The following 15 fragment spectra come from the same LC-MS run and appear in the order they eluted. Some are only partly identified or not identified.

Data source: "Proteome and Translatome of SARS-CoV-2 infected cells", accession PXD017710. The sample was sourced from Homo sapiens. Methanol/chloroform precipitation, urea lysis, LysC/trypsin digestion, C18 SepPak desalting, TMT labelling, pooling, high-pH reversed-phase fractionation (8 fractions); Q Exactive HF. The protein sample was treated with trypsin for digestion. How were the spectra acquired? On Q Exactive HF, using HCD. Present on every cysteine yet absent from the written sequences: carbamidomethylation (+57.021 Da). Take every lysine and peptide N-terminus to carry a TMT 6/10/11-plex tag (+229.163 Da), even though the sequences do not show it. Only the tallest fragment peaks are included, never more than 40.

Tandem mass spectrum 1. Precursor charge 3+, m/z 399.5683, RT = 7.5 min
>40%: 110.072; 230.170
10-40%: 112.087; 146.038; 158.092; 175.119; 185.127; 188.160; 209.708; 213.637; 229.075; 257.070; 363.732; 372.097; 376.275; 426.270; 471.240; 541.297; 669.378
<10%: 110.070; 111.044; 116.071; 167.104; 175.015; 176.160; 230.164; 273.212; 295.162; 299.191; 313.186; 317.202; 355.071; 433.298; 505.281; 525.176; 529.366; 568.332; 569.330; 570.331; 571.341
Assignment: S[-18.0106]GDHRGK [toss-up] / SGD[-18.0106]HRGK [long shot]
Localization is not certain.
What each peak is under the best match:
110.072,immonium H
112.087,immonium R-17
230.170,intact tag
299.191,b1
363.732,y4(2+)
376.275,y1
433.298,y2
471.240,b3

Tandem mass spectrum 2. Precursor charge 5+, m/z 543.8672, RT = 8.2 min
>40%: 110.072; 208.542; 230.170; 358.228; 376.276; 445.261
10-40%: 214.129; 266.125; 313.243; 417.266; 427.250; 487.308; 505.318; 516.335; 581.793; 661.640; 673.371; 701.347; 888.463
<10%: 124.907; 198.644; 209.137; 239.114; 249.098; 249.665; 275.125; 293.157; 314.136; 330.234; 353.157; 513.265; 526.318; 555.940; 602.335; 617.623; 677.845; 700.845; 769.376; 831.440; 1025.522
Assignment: QSVEASGHHTHHQSDNNNEK at M+1 [near certain]
What each peak is:
110.072,immonium H
230.170,intact tag
239.114,internal HT
266.125,internal HQ
275.125,internal HH
330.234,a1
353.157,internal HQS
358.228,b1
376.276,y1
417.266,a2
427.250,b2-18
445.261,b2
487.308,y2-18
505.318,y2
513.265,b8(2+)
516.335,a3
526.318,b3-18
555.940,b13(3+)
581.793,b9(2+)
602.335,y3-17
673.371,b4
700.845,b11(2+)
701.347,b11(2+) isotope
769.376,b12(2+)
831.440,b6
888.463,b7
1025.522,b8

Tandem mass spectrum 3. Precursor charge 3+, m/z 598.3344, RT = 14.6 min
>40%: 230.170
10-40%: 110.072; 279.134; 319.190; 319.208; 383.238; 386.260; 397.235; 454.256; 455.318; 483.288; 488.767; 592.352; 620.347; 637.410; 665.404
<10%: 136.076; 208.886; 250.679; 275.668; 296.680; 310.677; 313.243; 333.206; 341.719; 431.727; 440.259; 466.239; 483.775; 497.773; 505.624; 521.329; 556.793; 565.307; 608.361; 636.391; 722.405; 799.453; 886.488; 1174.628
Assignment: R[+28.0313]GGHQNSYKPY [likely]
What each peak is:
110.072,immonium H
136.076,immonium Y
230.170,intact tag
279.134,y2
333.206,b4(2+)
397.235,b5(2+)
454.256,b6(2+)
488.767,b7-18(2+)
497.773,b7(2+)
608.361,internal SYK
636.391,y3
637.410,a4
665.404,b4
722.405,internal NSYK
799.453,y4
886.488,y5

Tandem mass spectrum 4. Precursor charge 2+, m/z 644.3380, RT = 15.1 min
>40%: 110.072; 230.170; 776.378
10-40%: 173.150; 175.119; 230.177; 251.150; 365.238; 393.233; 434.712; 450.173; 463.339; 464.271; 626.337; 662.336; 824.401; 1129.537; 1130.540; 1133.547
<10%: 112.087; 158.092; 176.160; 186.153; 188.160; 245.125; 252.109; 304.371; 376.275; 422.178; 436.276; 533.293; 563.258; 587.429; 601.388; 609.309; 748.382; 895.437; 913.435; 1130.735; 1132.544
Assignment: YAS[-18.0106]ENHLSR [very likely]
What each peak is:
110.072,immonium H
112.087,immonium R-17
158.092,y1-17
175.119,y1
230.170,intact tag
245.125,y2-17
251.150,internal HL
252.109,internal NH
365.238,a1
393.233,b1
436.276,a2
450.173,internal S[-18.0106]ENH
464.271,b2
533.293,b3
609.309,y5-17
626.337,y5
662.336,b4
748.382,a5
776.378,b5
824.401,y7
895.437,y8
913.435,b6

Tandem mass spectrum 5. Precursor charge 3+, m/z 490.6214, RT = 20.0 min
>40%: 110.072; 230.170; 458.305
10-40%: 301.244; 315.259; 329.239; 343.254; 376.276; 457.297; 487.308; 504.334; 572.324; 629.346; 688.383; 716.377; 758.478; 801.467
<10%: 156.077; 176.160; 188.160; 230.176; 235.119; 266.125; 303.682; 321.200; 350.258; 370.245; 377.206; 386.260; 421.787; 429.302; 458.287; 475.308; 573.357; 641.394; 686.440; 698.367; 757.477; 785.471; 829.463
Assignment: VQN[+0.9840]GSLHQK [toss-up] / VQN[+0.9840]GSIHQK [toss-up]
I/L variants: identical fragment masses.
What each peak is under the best match:
110.072,immonium H
230.170,intact tag
266.125,internal HQ
301.244,a1
321.200,y3(2+)
329.239,b1
376.276,y1
429.302,a2
457.297,b2
487.308,y2-17
504.334,y2
572.324,b3
629.346,b4
641.394,y3
688.383,a5
698.367,b5-18
716.377,b5
801.467,a6
829.463,b6

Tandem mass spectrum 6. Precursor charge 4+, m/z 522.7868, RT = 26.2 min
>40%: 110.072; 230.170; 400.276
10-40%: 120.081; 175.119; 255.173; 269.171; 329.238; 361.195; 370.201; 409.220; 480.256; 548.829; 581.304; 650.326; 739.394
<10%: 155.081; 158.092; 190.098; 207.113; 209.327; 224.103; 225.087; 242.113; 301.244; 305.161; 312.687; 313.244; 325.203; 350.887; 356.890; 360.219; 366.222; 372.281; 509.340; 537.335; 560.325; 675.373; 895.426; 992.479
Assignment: VAHSDKPGSTS[-18.0106]TASFR [likely] / VAHSDKPGS[-18.0106]TSTASFR [long shot]
Localization is not certain.
What each peak is under the best match:
110.072,immonium H
120.081,immonium F
155.081,internal PG
158.092,y1-17
175.119,y1
224.103,internal PGS-18
230.170,intact tag
242.113,internal PGS
269.171,b3(2+)
301.244,a1
305.161,y2-17
312.687,b4(2+)
329.238,b1
361.195,b5-18(2+)
366.222,b6(3+)
370.201,b5(2+)
372.281,a2
400.276,b2
409.220,y3
480.256,y4
509.340,a3
537.335,b3
548.829,b6(2+)
560.325,internal SDK
581.304,y5
650.326,y6
675.373,y11(2+)
739.394,b5
895.426,y9
992.479,y10

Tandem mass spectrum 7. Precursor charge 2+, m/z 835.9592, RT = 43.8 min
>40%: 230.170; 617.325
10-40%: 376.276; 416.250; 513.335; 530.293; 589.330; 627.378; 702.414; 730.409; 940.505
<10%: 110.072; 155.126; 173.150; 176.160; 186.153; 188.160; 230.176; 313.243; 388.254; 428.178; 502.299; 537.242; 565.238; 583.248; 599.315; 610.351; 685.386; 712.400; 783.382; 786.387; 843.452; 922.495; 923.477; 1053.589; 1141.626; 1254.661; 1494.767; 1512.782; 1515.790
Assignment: WNSLPSENHK at M+1 [near certain]
What each peak is:
110.072,immonium H
230.170,intact tag
376.276,y1
388.254,a1
416.250,b1
428.178,internal PSEN
502.299,a2
513.335,y2
530.293,b2
565.238,internal PSENH
589.330,a3
599.315,b3-18
610.351,y3-17
617.325,b3
627.378,y3
702.414,a4
712.400,b4-18
730.409,b4
843.452,y5
922.495,y6-18
923.477,y6-17
940.505,y6
1053.589,y7
1254.661,y9

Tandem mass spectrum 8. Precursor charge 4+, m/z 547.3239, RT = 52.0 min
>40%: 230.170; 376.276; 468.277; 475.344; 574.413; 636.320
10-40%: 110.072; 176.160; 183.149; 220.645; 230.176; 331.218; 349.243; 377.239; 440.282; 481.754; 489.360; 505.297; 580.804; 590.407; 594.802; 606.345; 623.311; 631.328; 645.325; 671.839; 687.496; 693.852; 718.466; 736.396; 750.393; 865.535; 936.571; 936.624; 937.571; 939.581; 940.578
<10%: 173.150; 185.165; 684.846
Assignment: THPS[-18.0106]GRDPETPIIVVK [likely] / THPSGRD[-18.0106]PETPIIVVK [long shot]
Localization is not certain.
What each peak is under the best match:
110.072,immonium H
230.170,intact tag
331.218,b1
376.276,y1
440.282,a2
468.277,b2
475.344,y2
481.754,b7(2+)
574.413,y3
594.802,b9(2+)
636.320,b10-18(2+)
645.325,b10(2+)
684.846,b11-18(2+)
687.496,y4
693.852,b11(2+)
750.393,b12(2+)

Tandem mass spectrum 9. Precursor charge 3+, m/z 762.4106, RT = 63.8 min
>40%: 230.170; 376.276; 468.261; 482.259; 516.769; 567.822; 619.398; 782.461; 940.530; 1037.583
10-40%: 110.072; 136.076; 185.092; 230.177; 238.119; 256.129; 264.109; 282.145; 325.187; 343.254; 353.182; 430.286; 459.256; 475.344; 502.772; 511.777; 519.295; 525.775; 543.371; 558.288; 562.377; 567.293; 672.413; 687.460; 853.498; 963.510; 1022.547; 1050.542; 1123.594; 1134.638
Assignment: LSLEGD[-18.0106]HSTPPSAYGSVK [very likely]
What each peak is:
110.072,immonium H
136.076,immonium Y
185.092,internal PS
230.170,intact tag
238.119,internal PSA-18
256.129,internal PSA
282.145,internal PPS
343.254,b1
353.182,internal PPSA
376.276,y1
430.286,b2
475.344,y2
482.259,b7(2+)
516.769,b8-18(2+)
519.295,y8(2+)
525.775,b8(2+)
543.371,b3
562.377,y3
567.293,b9-18(2+)
567.822,y9(2+)
619.398,y4
672.413,b4
782.461,y5
853.498,y6
940.530,y7
963.510,b7
1022.547,a8
1037.583,y8
1050.542,b8
1134.638,y9

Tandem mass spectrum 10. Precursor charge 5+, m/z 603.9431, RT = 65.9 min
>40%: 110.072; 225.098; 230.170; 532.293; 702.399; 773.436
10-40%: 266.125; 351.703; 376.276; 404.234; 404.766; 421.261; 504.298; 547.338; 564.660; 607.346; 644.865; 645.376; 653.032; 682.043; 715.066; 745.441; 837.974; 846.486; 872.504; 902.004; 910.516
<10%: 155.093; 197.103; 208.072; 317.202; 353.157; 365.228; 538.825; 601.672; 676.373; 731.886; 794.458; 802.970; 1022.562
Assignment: SSQIGAVVSHQSSVIPDREYLRK at M+1 [near certain]
What each peak is:
110.072,immonium H
197.103,internal SH-28
225.098,internal SH
230.170,intact tag
266.125,internal HQ
317.202,b1
353.157,internal SHQ
365.228,y6(3+)
376.276,y1
404.234,b2
404.766,y4(2+)
504.298,a3
532.293,b3
538.825,y6-17(2+)
547.338,y6(2+)
564.660,y12(3+)
607.346,y13(3+)
644.865,y8-17(2+)
645.376,b4
653.032,y14(3+)
682.043,y15(3+)
702.399,b5
715.066,y16(3+)
745.441,a6
773.436,b6
794.458,y11-17(2+)
802.970,y11(2+)
837.974,y12-17(2+)
846.486,y12(2+)
872.504,b7
902.004,y13-17(2+)
910.516,y13(2+)
1022.562,y15(2+)

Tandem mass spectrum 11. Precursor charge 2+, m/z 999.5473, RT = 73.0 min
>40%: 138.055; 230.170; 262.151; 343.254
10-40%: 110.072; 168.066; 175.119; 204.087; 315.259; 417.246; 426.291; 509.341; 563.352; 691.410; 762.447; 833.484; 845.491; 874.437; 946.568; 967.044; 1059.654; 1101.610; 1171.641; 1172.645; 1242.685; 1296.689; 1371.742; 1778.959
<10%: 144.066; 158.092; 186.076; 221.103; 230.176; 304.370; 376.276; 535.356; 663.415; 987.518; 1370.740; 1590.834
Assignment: LM[+15.9949]HQAALLGQALQDSR at M+1 [near certain]
What each peak is:
110.072,immonium H
158.092,y1-17
175.119,y1
230.170,intact tag
262.151,y2
315.259,a1
343.254,b1
426.291,b2-64
563.352,b3-64
691.410,b4-64
762.447,b5-64
833.484,b6-64
874.437,y8
946.568,b7-64
967.044,parent-64(2+)
987.518,y9
1059.654,b8-64
1171.641,y11
1172.645,y11 isotope
1242.685,y12
1370.740,y13
1371.742,y13 isotope
1590.834,y15-64

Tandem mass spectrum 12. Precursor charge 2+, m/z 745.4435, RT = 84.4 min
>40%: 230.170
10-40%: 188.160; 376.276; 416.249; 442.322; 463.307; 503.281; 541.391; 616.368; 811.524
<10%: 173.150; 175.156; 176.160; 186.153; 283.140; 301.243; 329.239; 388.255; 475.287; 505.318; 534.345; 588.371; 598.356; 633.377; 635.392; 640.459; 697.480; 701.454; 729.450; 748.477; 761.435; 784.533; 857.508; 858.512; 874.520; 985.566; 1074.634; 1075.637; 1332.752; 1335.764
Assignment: WSLLQQQ[+0.9840]K [near certain]
What each peak is:
230.170,intact tag
376.276,y1
388.255,a1
416.249,b1
475.287,a2
503.281,b2
505.318,y2
588.371,a3
598.356,b3-18
616.368,b3
633.377,y3
701.454,a4
729.450,b4
761.435,y4
857.508,b5
858.512,b5 isotope
874.520,y5
985.566,b6
1074.634,y7
1075.637,y7 isotope

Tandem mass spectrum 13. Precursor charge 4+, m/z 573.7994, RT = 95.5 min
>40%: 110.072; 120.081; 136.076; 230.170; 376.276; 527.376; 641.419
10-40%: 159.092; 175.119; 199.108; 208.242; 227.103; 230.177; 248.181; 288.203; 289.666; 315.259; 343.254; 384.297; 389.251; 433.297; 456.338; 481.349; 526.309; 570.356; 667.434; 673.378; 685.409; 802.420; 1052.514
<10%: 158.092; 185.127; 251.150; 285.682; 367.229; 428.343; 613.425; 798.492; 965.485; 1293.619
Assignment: LIANMPESGPSYEFHLTR at M+1 [near certain]
What each peak is:
110.072,immonium H
120.081,immonium F
136.076,immonium Y
158.092,y1-17
175.119,y1
185.127,internal IA
199.108,internal PE-28
227.103,internal PE
230.170,intact tag
251.150,internal HL
315.259,a1
343.254,b1
389.251,y3
428.343,a2
456.338,b2
526.309,y4
527.376,b3
613.425,a4
641.419,b4
673.378,y5
802.420,y6
965.485,y7
1052.514,y8
1293.619,y11

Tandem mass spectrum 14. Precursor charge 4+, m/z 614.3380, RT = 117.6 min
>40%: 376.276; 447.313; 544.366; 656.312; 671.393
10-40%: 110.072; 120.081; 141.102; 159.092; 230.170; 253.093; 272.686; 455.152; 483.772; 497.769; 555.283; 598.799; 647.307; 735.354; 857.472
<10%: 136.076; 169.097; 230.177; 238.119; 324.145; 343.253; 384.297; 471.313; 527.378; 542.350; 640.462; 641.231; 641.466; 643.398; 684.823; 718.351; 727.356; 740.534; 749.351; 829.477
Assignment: LQAEWHDSDWILSVPAK at M+1 [near certain]
What each peak is:
110.072,immonium H
141.102,internal PA-28
159.092,immonium W
169.097,internal PA
230.170,intact tag
253.093,internal HD
272.686,y3(2+)
324.145,internal WH
343.253,b1
376.276,y1
447.313,y2
455.152,internal HDSD
471.313,b2
497.769,b6(2+)
542.350,b3
544.366,y3
555.283,b7(2+)
598.799,b8(2+)
643.398,a4
647.307,b9-18(2+)
656.312,b9(2+)
671.393,b4
749.351,b10(2+)
829.477,a5
857.472,b5

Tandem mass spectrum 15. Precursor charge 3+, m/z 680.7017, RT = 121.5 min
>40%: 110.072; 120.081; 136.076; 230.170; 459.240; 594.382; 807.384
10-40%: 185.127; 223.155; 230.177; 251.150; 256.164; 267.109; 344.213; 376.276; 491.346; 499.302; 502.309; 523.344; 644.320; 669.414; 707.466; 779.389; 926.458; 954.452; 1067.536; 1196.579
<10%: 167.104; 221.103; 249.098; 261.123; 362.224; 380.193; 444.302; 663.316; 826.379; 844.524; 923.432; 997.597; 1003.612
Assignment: NN[+0.9840]GAGYFLEHLAFK [near certain]
What each peak is:
110.072,immonium H
120.081,immonium F
136.076,immonium Y
185.127,internal LA
223.155,internal HL-28
230.170,intact tag
249.098,internal EH-18
251.150,internal HL
267.109,internal EH
344.213,b1
376.276,y1
380.193,internal LEH
459.240,b2
523.344,y2
594.382,y3
644.320,b5
707.466,y4
779.389,a6
807.384,b6
844.524,y5
926.458,a7
954.452,b7
1067.536,b8
1196.579,b9